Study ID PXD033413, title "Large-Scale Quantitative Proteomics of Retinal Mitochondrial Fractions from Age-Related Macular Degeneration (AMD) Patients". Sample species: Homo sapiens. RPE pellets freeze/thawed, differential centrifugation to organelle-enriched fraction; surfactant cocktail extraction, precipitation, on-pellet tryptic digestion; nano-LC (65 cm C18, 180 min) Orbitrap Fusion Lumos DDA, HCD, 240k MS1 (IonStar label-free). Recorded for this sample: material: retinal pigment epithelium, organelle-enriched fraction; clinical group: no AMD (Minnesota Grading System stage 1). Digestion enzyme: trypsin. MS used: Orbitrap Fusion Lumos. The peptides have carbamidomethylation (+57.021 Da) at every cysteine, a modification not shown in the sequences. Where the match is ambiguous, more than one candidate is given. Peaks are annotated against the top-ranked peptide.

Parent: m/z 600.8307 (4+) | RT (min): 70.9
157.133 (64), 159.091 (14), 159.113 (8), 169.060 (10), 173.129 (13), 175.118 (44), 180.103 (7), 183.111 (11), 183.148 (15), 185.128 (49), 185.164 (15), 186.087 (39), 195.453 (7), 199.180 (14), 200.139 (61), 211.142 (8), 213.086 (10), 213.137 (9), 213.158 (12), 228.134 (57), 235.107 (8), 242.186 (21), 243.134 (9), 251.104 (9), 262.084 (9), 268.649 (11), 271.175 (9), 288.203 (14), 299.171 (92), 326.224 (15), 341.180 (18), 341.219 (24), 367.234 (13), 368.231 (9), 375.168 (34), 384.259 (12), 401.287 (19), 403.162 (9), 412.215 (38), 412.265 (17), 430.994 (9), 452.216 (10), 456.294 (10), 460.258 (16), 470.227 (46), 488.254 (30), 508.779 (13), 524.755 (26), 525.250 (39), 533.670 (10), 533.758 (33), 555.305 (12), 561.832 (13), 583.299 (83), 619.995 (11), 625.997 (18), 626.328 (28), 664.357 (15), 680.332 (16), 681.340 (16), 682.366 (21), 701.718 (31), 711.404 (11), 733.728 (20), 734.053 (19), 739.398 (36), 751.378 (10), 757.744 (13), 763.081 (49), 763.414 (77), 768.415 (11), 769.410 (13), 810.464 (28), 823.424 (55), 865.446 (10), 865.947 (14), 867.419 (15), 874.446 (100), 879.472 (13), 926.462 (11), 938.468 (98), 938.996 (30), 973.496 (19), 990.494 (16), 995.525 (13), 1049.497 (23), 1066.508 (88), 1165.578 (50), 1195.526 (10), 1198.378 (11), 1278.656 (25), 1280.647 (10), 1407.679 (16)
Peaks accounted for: 157.133 (a2), 175.118 (y1), 185.128 (b2), 185.164 (internal IV-CO), 186.087 (internal AN), 200.139 (internal NL-CO), 213.086 (internal PD), 213.158 (internal IV), 228.134 (internal NL), 242.186 (internal LK), 243.134 (internal EI), 271.175 (a3), 288.203 (y2), 299.171 (b3), 341.180 (internal KPD), 341.219 (internal NLL), 367.234 (b7-NH3^2+), 384.259 (y3-NH3), 401.287 (y3), 412.215 (y7^2+), 470.227 (internal PDKE), 524.755 (y9-H2O^2+), 525.250 (y9-NH3^2+), 533.758 (y9^2+), 561.832 (b10^2+), 583.299 (y10^2+), 625.997 (y16^3+), 626.328 (y16^3+ M+1), 739.398 (y19^3+), 763.081 (y20^3+), 763.414 (y20^3+ M+1), 768.415 (y13^2+), 823.424 (y7), 865.446 (y15-H2O^2+), 865.947 (y15-H2O^2+ M+1), 874.446 (y15^2+), 1049.497 (y9-NH3), 1066.508 (y9), 1165.578 (y10), 1278.656 (y11)
What it could be:
1. IANLLKPDKEIVQDGD[-18.0106]HMIIR (85%)
Modified residues: dehydration on D16 | Explained intensity: 63% | Bond coverage: 13 of 20 | From protein: Retinol-binding protein 1 (RBP1, P09455) | Measured neutral mass: 2399.294 Da